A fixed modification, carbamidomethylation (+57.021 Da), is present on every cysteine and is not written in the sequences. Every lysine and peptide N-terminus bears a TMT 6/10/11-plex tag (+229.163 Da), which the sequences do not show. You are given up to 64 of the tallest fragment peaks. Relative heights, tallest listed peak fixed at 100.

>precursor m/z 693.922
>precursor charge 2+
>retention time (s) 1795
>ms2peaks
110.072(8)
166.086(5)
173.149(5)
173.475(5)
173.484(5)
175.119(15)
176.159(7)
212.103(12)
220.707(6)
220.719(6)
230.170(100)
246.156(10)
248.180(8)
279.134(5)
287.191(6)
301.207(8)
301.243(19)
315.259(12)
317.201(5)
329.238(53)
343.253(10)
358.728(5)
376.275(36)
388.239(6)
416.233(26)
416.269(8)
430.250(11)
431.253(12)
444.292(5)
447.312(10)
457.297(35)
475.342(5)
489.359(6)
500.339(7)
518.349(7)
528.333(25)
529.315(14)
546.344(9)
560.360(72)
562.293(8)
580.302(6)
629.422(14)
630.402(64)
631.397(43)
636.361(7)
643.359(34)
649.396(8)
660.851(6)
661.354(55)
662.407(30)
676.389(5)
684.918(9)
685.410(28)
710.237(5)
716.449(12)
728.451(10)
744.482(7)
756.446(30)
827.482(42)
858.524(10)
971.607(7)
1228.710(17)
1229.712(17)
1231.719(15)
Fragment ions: 376.275 (y1), 560.360 (y3), 631.397 (y4), 744.482 (y5), 858.524 (y6), 971.607 (y7), 287.191 (b1), 416.233 (b2), 529.315 (b3), 643.359 (b4), 756.446 (b5), 827.482 (b6), 388.239 (a2), 728.451 (a5), 684.918 (prec-H2O++), 685.410 (prec-NH3++), 230.170 (cleaved tag)
Assignment: GELNIAPSK (almost certain, 99%)
PTMs: only the fixed ones | Intensity explained: 44% | Backbone bonds with an ion: 7 of 8 | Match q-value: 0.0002 | Protein: Valine--tRNA ligase (valS, A0ABX6NJ08) | Measured neutral mass: 1385.829 Da | Residues whose order the peaks leave open: P7-S8

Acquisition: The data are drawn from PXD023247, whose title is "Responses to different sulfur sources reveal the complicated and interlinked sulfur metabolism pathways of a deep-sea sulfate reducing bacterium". The material is from Oceanidesulfovibrio marinus. The sample: run type: fraction series; strain: CS1; material: cells. Cleaved with trypsin. MS instrument: Q Exactive Plus | fragmentation: HCD.